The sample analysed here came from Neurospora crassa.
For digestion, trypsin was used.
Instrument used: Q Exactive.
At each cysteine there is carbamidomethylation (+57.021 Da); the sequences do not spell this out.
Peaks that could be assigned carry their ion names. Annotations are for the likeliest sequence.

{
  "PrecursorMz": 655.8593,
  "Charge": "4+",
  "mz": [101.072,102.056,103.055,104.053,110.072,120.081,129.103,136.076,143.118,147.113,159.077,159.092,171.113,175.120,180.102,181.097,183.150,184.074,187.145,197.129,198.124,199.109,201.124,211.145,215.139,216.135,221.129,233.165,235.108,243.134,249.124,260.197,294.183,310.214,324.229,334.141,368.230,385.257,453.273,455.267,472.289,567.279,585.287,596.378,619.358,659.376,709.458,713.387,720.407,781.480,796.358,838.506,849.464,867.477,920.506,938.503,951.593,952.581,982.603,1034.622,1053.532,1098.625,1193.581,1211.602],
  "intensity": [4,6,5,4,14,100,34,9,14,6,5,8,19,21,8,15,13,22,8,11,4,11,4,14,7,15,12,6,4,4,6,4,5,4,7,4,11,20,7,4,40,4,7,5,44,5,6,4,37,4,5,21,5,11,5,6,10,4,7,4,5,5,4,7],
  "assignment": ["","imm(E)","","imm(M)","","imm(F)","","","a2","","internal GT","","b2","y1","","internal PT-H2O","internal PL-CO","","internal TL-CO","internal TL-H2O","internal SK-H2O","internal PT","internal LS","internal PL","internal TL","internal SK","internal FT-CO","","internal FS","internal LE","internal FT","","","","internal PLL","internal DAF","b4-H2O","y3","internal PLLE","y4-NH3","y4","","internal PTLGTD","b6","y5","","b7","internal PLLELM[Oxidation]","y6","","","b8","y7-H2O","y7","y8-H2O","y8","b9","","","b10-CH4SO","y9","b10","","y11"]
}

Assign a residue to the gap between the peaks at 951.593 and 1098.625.
Observed difference: 147.032. Matching residue: methionine (M) with oxidation. Residue mass: 147.035.

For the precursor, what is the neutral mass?
First m/z − 1.00728, then × 4: 2619.408 Da.

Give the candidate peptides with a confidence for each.
GLSKPLLELM[Oxidation]PTLGTDAFTFSPIR (0.99)

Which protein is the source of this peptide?
Thiamine thiazole synthase (NCU06110, Q1K6I4), residues 35 to 58.

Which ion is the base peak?
That peak, m/z 120.081, is imm(F): the immonium ion of phenylalanine.

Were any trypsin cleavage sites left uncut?
Zero missed sites.